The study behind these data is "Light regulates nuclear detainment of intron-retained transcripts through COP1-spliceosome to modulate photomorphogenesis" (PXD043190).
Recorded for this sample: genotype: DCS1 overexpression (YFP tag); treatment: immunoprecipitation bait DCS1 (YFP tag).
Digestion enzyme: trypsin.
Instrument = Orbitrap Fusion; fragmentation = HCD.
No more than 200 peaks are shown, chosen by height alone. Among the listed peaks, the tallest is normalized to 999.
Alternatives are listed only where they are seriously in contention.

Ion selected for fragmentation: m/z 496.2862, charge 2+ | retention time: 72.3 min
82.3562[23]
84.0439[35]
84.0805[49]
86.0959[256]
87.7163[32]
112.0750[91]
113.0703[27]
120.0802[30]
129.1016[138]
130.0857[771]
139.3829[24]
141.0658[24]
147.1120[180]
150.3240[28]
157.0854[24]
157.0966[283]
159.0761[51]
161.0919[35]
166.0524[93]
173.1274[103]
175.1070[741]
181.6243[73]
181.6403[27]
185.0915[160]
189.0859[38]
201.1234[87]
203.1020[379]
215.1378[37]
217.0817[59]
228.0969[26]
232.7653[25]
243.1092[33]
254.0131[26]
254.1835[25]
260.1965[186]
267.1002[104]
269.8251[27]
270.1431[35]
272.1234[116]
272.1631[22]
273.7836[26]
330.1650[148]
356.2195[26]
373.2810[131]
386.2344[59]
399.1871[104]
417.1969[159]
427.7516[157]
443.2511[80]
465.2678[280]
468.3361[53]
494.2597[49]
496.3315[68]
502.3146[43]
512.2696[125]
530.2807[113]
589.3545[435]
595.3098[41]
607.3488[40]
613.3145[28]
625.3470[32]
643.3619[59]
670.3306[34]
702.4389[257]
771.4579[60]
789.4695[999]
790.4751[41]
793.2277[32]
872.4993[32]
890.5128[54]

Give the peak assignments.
[(147.1120, "y1"), (260.1965, "y2"), (373.2810, "y3"), (589.3545, "y5"), (702.4389, "y6"), (789.4695, "y7"), (890.5128, "y8"), (203.1020, "b2"), (129.1016, "y1-H2O"), (130.0857, "y1-NH3"), (771.4579, "y7-H2O"), (386.2344, "y7-H2O++"), (872.4993, "y8-H2O"), (185.0915, "b2-H2O"), (272.1234, "b3-H2O"), (175.1070, "a2"), (161.0919, "internal TS-CO"), (173.1274, "internal SL-CO"), (189.0859, "internal TS"), (201.1234, "internal SL"), (217.0817, "internal SE"), (330.1650, "internal LSE"), (356.2195, "internal ELL"), (417.1969, "internal SLSE"), (443.2511, "internal LSEL"), (84.0439, "imm(E-H2O)"), (84.0805, "imm(K-NH3)"), (86.0959, "imm(L/I)"), (790.4751, "y7 M+1")]

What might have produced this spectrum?
TTSLSELLK, confident, 99%